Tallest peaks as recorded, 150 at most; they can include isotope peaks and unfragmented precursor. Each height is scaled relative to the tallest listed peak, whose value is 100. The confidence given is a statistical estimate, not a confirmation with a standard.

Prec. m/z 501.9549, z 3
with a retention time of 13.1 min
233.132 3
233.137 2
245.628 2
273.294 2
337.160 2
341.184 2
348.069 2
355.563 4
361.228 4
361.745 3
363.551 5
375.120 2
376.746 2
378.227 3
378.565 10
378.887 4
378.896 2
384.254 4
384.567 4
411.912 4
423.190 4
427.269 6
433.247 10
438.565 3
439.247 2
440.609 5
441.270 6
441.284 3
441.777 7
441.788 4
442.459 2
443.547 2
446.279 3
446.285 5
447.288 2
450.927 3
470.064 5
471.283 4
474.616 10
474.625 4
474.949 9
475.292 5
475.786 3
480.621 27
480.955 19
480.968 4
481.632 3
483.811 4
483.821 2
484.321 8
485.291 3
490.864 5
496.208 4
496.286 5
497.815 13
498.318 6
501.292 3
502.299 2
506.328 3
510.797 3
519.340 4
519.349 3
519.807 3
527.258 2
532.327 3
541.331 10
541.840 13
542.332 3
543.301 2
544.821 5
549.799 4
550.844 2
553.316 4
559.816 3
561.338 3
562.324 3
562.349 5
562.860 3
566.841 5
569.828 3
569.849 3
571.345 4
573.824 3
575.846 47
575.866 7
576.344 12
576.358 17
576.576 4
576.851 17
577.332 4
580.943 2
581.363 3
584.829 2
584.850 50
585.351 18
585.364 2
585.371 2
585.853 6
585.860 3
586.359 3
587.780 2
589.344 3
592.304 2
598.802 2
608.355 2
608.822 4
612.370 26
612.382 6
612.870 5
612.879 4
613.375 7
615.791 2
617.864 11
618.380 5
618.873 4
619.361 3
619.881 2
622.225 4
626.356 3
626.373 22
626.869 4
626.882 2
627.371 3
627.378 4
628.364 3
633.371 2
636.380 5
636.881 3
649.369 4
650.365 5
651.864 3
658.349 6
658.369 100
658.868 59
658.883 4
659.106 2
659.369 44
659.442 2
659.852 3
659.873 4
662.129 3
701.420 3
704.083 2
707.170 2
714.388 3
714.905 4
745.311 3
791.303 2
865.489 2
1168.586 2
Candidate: RAKGRVVNISSM(ox)LG (near certain)
Elemental formula: C62H114N22O19S
Calculated monoisotopic mass: 1502.8351 Da
Precursor mass error: +5.1 ppm
Matched intensity: 47%
Bonds covered: 7 of 13
Protein match: D-beta-hydroxybutyrate dehydrogenase, mitochondrial (Bdh1, Q80XN0)
Organism: Mus musculus
Measured neutral mass: 1502.843 Da
Peak annotations: 384.254 b7 2+, 423.190 y4, 441.270 b8 2+, 480.621 parent-CH4SO 3+, 480.955 parent-CH4SO 3+ iso1, 496.286 parent-NH3 3+, 497.815 b9 2+, 498.318 b9 2+ iso1, 532.327 b10-H2O 2+, 541.331 b10 2+, 575.846 b11-H2O 2+, 576.344 b11-H2O 2+ iso1, 576.851 b11-H2O 2+ iso2, 584.850 b11 2+, 585.351 b11 2+ iso1, 585.853 b11 2+ iso2, 586.359 b11 2+ iso3, 649.369 b12-H2O 2+, 658.369 b12 2+, 658.868 b12 2+ iso1, 659.369 b12 2+ iso2, 659.873 b12 2+ iso3, 714.905 b13 2+

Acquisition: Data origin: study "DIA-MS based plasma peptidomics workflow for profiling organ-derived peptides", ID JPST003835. Species: Mus musculus. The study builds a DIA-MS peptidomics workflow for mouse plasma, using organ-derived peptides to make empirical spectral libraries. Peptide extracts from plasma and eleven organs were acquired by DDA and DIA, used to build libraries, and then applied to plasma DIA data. Conditions of this sample: material: liver; extract: endogenous peptide extract. Protease digestion: not performed. MS instrument: timsTOF HT.